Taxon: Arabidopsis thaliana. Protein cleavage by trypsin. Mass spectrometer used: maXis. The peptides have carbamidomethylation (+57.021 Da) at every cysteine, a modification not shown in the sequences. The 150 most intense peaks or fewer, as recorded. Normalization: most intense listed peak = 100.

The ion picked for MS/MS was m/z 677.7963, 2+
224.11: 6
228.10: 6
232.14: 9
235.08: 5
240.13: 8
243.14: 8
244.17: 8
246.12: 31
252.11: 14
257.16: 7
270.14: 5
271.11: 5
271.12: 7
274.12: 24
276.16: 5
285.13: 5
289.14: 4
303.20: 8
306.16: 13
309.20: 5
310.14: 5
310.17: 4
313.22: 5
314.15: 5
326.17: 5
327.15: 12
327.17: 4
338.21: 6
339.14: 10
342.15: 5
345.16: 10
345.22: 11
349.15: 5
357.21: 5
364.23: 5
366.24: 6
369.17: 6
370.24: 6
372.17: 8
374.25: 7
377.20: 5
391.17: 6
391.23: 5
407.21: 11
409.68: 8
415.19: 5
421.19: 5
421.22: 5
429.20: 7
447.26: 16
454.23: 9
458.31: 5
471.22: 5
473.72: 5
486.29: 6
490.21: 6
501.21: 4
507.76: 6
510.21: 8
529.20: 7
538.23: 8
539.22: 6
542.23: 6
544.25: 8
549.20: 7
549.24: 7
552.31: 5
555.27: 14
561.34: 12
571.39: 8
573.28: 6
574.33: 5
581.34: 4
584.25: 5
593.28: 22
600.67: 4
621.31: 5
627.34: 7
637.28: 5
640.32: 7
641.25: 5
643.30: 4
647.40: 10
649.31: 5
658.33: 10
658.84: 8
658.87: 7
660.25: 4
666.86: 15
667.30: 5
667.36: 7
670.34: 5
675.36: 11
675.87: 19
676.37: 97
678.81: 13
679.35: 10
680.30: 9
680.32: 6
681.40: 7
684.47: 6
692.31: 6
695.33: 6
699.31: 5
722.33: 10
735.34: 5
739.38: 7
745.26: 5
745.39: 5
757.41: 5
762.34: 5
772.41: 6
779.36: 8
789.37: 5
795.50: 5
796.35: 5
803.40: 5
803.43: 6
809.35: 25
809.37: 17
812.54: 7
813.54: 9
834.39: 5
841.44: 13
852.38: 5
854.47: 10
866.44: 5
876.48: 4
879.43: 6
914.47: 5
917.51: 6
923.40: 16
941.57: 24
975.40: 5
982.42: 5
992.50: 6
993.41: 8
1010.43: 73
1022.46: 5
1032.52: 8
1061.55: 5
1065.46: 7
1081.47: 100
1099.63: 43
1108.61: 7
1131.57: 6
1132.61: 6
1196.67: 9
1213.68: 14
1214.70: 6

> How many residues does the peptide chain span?
11 residues long.

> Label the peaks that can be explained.
y2 at 306.16, y3 at 407.21, y4 at 593.28, y5 at 722.33, y6 at 809.37, y7 at 923.40, y8 at 1010.43, y9 at 1081.47, b2 at 274.12, b3 at 345.16, y8-NH3 at 993.41, b3-H2O at 327.15, b5-NH3 at 529.20, b7-NH3 at 745.26, a2 at 246.12

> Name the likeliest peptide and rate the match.
SWASNSEWTMR
Reliability: very high, 99%

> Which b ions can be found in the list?
b2 and b3.

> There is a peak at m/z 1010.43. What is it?
Peak at m/z 1010.43, assigned y8: the last 8 residues (SNSEWTMR), charge 1+.

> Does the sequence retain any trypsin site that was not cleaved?
Missed cleavages: none.

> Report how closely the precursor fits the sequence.
Since the calculated m/z is 677.7959, the error works out to +0.6 ppm.